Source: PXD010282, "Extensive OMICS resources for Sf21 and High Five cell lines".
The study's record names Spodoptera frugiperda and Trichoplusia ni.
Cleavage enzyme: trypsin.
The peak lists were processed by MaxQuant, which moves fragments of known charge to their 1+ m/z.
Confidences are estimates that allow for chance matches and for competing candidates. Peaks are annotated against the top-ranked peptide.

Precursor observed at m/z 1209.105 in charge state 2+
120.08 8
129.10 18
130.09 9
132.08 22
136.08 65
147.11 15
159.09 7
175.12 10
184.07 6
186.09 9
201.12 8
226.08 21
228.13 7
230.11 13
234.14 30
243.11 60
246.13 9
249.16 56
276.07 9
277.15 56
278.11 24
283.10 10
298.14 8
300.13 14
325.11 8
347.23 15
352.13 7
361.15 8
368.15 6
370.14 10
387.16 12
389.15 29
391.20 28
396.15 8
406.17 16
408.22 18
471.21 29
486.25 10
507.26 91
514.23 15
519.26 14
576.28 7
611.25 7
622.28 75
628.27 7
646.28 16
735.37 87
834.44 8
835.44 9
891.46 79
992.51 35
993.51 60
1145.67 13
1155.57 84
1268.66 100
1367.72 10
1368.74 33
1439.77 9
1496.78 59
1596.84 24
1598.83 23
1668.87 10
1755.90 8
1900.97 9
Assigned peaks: y1 +K 147.11, y2 +S 234.14, y3 +L 347.23, y4 +C[+57.0215] 507.26, y5 +D 622.28, y6 +L 735.37, y7 +V 834.44, y8 +G 891.46, y9 +T 992.51, y10 +Y 1155.57, y11 +L 1268.66, y12 +V 1367.72, y15 +TGA 1596.84, b2 +LY 277.15, b3 +N 391.20, b4 +Q 519.26, b5 +G 576.28, y1-H2O 129.10, y1-NH3 130.09, b6-NH3 646.28, a2 249.16, internal QG 186.09, internal LS 201.12, internal GAV 228.13, internal ATG 230.11, internal NQ 243.11, internal DC[+57.0215] 276.07, internal YN 278.11, internal NQG 300.13, internal C[+57.0215]LS 361.15, internal NQGS 387.16, internal LDC[+57.0215] 389.15, internal YNQ 406.17, immonium Y 136.08
Interpretation: LYNQGSSATGAVLYTGVLDC[+57.0215]LSK (confidence 99%)
PTMs: carbamidomethylation on C20
Molecular formula: C105H169N27O36S
Intensity explained: 71%
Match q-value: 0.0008
Organism: Spodoptera frugiperda
Stretches of unproven order: L1-Y2, S6-A8, T9-A11